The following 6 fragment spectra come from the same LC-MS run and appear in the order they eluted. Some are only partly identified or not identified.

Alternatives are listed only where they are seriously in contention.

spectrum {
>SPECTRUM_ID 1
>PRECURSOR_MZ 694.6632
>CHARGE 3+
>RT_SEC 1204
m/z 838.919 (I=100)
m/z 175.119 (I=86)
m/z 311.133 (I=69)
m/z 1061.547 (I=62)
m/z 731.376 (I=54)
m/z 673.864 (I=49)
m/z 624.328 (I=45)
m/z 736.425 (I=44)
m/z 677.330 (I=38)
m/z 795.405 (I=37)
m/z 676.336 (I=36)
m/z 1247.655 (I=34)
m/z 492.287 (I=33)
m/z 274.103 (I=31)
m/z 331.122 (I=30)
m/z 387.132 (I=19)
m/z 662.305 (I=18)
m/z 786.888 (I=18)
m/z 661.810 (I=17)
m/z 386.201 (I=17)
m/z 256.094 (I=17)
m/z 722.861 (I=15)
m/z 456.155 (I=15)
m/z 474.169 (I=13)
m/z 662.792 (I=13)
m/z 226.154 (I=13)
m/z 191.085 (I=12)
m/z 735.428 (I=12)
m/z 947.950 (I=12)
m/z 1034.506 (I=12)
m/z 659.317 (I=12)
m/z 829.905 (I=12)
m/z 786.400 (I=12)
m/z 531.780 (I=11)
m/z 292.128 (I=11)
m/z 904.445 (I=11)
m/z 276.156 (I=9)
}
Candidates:
* EGSMSQDVSVSEESPKKEK selected as M+1 (0.99)
Molecular formula: C84H141N23O36S; Calculated monoisotopic mass: 2079.9630 Da; Matched intensity: 56%; Order taken from the database: E1-G2, S9-V10, S11-K17, E18-K19
Assigned peaks: int(PK) at 226.154; b3-H2O at 256.094; b3 at 274.103; y2 at 276.156; int(SQD) at 331.122; b4-H2O at 387.132; b5-H2O at 474.169; y11++ at 624.328; y12++ at 673.864; y13-NH3++ at 722.861; y13++ at 731.376; y14-H2O++ at 786.400; y14-NH3++ at 786.888; y14++ at 795.405; y15-H2O++ at 829.905; y15++ at 838.919; y16++ at 904.445; y17++ at 947.950; y9 at 1061.547; y11 at 1247.655

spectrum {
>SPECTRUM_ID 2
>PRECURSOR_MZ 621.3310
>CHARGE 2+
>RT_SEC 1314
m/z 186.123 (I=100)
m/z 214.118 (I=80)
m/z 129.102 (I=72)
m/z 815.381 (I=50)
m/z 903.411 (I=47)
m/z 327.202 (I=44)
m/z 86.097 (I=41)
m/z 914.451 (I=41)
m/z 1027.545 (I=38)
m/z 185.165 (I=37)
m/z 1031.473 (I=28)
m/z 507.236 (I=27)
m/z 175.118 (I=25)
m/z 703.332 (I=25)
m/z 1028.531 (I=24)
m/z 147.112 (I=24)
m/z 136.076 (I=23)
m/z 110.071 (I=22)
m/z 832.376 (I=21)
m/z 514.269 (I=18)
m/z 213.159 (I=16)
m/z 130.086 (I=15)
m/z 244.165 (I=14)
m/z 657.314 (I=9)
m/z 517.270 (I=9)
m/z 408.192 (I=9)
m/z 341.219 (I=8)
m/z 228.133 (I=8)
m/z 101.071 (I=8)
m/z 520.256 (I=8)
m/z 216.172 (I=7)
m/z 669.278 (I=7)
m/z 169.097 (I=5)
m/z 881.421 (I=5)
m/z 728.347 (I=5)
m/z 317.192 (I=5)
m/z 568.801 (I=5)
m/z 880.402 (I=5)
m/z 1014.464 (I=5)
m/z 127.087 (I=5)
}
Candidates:
* NVLVSAHNC(+57.02)VK selected as M+1 (0.99)
Molecular formula: C52H89N17O16S; Calculated monoisotopic mass: 1239.6394 Da; Matched intensity: 67%; Order taken from the database: N1-V2, N8-V10
Assigned peaks: Imm-L/I at 86.097; Imm-H at 110.071; y1-H2O at 129.102; y1-NH3 at 130.086; y1 at 147.112; int(VL-CO) at 185.165; a2 at 186.123; int(VL) at 213.159; b2 at 214.118; b3 at 327.202; y7++ at 408.192; y9++ at 514.269; y4 at 520.256; y5 at 657.314; y6 at 728.347; y7 at 815.381; y8 at 914.451; y9 at 1027.545

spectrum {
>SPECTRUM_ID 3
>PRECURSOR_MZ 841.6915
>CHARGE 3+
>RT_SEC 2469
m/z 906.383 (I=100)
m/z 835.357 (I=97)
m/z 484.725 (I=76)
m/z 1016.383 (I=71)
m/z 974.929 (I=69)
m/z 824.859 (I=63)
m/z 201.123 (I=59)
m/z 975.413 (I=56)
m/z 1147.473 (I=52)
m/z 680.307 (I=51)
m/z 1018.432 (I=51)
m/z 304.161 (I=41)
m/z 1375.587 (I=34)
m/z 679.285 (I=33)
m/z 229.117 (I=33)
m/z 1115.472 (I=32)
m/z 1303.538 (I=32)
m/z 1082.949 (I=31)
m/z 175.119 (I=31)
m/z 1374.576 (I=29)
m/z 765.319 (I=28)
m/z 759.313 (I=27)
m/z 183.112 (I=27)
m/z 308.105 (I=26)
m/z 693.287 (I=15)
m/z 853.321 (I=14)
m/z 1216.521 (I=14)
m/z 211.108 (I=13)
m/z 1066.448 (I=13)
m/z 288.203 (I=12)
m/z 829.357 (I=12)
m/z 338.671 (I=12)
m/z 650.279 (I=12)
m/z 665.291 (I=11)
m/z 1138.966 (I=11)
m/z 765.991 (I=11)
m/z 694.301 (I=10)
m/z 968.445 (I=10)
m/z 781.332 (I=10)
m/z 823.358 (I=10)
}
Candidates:
* EVEESHYSSDYLDYESREER selected as M+1 (0.99)
Molecular formula: C106H152N28O44; Calculated monoisotopic mass: 2521.0517 Da; Matched intensity: 65%; Order taken from the database: E1-V2, S9-D10, Y11-D13, Y14-E15, S16-E18
Assigned peaks: y1 at 175.119; a2 at 201.123; b2-H2O at 211.108; b2 at 229.117; y2 at 304.161; y5++ at 338.671; y7++ at 484.725; y10++ at 680.307; b6-H2O at 693.287; y18+++ at 765.319; y12++ at 781.332; y13++ at 824.859; precursor-H2O+++ at 835.357; y14++ at 906.383; y7 at 968.445; y15++ at 974.929; y16++ at 1018.432; y8-NH3 at 1066.448; y17++ at 1082.949; y18-NH3++ at 1138.966; y18++ at 1147.473

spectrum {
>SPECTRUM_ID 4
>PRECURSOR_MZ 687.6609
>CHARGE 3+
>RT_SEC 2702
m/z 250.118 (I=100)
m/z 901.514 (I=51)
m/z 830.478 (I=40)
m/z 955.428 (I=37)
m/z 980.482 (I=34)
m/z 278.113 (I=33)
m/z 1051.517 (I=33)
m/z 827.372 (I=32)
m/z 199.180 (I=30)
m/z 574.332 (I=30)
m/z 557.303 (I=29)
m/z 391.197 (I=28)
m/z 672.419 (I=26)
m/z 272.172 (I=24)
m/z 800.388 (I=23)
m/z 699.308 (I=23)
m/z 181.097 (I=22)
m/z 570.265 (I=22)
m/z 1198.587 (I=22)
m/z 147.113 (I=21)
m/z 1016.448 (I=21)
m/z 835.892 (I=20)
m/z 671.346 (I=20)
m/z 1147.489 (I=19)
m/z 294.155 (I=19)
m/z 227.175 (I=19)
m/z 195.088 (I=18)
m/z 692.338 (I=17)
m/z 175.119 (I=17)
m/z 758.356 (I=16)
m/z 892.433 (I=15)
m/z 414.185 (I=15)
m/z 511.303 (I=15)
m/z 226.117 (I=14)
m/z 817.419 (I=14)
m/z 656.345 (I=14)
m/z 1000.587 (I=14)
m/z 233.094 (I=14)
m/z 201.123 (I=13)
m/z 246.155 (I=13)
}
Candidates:
* NYLTADGQFAYQN(+0.98)GKGNAK (0.95)
Molecular formula: C90H133N25O31; Calculated monoisotopic mass: 2059.9599 Da; Matched intensity: 47%; Order taken from the database: N1-Y2, T4-D6, G7-Q8, Q12-N13, G14-A18
Assigned peaks: y1 at 147.113; y2-NH3 at 201.123; a2 at 250.118; b2 at 278.113; b3 at 391.197; y6-NH3 at 557.303; y6 at 574.332; y13++ at 692.338; y8-NH3 at 800.388; y8 at 817.419; y16-NH3++ at 827.372; y16++ at 835.892; y17++ at 892.433; y9 at 980.482; y10 at 1051.517; y11 at 1198.587

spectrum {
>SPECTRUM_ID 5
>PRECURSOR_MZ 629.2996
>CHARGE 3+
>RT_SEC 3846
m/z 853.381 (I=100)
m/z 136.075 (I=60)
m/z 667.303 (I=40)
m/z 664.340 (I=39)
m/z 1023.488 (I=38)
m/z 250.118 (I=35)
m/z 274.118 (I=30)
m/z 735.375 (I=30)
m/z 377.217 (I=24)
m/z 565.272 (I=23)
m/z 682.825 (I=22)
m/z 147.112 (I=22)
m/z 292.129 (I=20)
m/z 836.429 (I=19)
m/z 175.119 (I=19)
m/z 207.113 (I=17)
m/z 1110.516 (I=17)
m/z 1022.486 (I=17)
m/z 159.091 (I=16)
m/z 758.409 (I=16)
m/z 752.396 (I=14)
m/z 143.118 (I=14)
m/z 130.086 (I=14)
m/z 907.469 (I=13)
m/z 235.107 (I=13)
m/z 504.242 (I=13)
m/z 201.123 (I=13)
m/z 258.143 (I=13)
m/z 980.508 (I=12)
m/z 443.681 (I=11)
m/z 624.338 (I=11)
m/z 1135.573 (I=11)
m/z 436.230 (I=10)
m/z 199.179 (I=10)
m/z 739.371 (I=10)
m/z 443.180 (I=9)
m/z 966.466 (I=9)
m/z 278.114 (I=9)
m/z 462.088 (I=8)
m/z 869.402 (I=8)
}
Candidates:
* ENYLSEGSRYDYFIK selected as M+2 (0.50)
* none of these (0.50)
Assigned peaks: y1-NH3 at 130.086; Imm-Y at 136.075; y1 at 147.112; y11++ at 682.825; y12++ at 739.371; b14++ at 869.402

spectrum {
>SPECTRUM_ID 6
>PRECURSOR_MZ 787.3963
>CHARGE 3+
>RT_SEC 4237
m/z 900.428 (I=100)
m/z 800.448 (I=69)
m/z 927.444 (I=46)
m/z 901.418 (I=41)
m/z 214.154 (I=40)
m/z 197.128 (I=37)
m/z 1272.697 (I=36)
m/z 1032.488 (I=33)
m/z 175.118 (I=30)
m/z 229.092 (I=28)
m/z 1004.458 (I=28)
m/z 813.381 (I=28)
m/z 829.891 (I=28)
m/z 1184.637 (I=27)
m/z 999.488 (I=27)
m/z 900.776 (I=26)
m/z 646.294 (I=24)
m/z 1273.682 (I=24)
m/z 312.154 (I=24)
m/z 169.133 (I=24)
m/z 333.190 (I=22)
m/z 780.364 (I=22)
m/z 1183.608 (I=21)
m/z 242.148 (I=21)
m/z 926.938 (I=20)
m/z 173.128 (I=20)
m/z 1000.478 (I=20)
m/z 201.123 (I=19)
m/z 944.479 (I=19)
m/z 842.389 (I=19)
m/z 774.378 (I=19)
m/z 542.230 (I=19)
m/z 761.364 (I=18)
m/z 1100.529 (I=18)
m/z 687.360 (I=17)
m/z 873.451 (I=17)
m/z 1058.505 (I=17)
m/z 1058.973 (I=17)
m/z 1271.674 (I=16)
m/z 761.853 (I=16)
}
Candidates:
* KVTTDAALPVDM(+15.99)TVSFNFETR selected as M+2 (0.90)
Molecular formula: C103H164N26O35S; Calculated monoisotopic mass: 2357.1573 Da; Matched intensity: 28%; Order taken from the database: K1-A7, P9-M12, F16-T20
Assigned peaks: y1 at 175.118; int(PVD) at 312.154; b7 at 687.360; b8 at 800.448; y6 at 813.381; y7 at 900.428; y8 at 999.488; y9 at 1100.529

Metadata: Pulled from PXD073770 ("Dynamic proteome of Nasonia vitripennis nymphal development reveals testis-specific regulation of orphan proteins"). The sample was obtained from Nasonia vitripennis. Digested with trypsin. Measurements were performed with Q Exactive HF as the instrument.